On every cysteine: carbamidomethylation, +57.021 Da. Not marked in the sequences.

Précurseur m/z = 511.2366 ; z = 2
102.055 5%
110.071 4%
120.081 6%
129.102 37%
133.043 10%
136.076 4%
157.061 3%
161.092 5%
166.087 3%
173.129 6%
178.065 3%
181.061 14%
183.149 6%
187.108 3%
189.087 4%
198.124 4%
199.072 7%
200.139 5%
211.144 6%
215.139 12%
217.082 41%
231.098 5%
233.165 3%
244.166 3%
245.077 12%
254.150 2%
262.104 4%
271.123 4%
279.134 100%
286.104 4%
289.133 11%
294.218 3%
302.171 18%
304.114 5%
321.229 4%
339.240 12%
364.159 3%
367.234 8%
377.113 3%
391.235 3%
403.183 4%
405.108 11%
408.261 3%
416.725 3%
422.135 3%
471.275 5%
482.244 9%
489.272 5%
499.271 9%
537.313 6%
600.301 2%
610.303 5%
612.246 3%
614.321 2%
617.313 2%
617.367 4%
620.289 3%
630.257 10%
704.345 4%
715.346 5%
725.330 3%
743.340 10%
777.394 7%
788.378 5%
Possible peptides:
1. DECKPLPY (almost certain, 99%)
PTMs: only the fixed ones
Calculated mass: 1020.4586 Da
Precursor mass error: +0.0 ppm
Cleavages seen: 5 of 7
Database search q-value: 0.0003
Observed mass: 1020.459 Da
Peak annotations: E immonium at 102.055; C(cam) immonium at 133.043; Y immonium at 136.076; PL-CO internal at 183.149; PL internal at 211.144; a2 at 217.082; b2 at 245.077; y2 at 279.134; CK internal at 289.133; KPL internal at 339.240; a3 at 377.113; b3 at 405.108; y4 at 489.272; CKPL internal at 499.271; b5-H2O at 612.246; y5 at 617.367; b5 at 630.257; a6 at 715.346; b6-H2O at 725.330; b6 at 743.340; y6 at 777.394

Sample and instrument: Derived from Caenorhabditis elegans. Recorded for this sample: strain: syp-4::ha(ie29); gfp::cosa-1(meIs8); genotype: HA-tagged SYP-4, GFP-tagged COSA-1; material: meiotic nuclei from germline; time: young adult (48 hours after L1); medium: peptone-enriched nematode growth medium with E. coli OP50; treatment: bait: anti-HA antibody (SYP-4::HA); extract: anti-HA immunoprecipitation, in-gel digestion. Proteins were proteolysed with chymotrypsin.